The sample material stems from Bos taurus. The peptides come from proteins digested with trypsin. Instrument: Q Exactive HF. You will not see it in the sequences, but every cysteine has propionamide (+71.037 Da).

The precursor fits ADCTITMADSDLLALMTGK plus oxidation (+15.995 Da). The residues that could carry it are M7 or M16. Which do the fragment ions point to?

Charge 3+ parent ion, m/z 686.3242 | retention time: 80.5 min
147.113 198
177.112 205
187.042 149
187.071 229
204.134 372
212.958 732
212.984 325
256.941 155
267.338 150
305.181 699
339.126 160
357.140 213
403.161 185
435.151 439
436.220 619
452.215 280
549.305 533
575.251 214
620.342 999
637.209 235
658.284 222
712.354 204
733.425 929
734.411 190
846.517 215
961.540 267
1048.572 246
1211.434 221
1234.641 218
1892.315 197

The assignment to M7 agrees with y4 at 436.220, y6 at 620.342 and y7 at 733.425, while the assignment to M16 does not. The modified residue is M7: ADCTITM(ox)ADSDLLALMTGK.

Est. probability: 0.99
Matched peaks: 147.113 (y1) | 204.134 (y2) | 305.181 (y3) | 436.220 (y4) | 549.305 (y5) | 620.342 (y6) | 733.425 (y7) | 846.517 (y8) | 961.540 (y9) | 1048.572 (y10) | 1234.641 (y12) | 187.071 (b2) | 575.251 (b5) | 658.284 (b6-18) | 435.151 (int(TM(ox)AD))